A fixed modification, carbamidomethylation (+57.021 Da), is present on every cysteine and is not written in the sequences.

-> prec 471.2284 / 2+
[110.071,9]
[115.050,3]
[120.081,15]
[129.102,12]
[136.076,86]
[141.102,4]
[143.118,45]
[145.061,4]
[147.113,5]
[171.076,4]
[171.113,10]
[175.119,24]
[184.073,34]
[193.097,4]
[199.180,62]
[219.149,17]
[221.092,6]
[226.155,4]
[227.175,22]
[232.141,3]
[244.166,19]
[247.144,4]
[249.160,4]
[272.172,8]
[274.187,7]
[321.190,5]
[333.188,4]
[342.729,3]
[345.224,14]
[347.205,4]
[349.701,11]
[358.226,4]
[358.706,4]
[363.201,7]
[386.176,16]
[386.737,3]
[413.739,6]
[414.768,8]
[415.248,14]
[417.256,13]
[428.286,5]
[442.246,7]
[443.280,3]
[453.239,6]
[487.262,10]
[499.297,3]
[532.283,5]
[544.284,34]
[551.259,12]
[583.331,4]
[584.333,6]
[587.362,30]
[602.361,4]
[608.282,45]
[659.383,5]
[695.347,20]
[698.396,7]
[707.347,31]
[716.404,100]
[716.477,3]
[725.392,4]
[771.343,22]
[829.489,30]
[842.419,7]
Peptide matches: {"GLYGGM(+15.99)TAR": "very high"}
Mods: oxidation on M6; Formula: C39H64N12O13S; Precursor error: -1.5 ppm; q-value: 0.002; Protein: Probable phosphate transport protein mir1 (A0A0F7SRC9); Taxon: Phaffia rhodozyma; Precursor neutral mass: 940.442 Da; Stretches of unproven order: G1-L2, G5-M6, T7-A8
Explained peaks: imm Y = 136.08, y6 = 608.28, a2 = 143.12, y6-64 = 544.28, y7-64 = 707.35, y1 = 175.12, y7 = 771.34, y7^2+ = 386.18, y5 = 551.26, y5-64 = 487.26, b2 = 171.11, y3 = 347.21

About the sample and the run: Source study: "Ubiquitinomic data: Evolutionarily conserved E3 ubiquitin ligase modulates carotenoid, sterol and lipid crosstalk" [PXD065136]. The sample was prepared from Phaffia rhodozyma. Sample conditions: strain: CBS 6938; genotype: wild type; material: cells; time: 12 h culture; extract: K-ε-GG ubiquitin remnant peptide enrichment. Protease for the digest: trypsin. The spectra come from Q Exactive HF-X, and fragmentation was by HCD.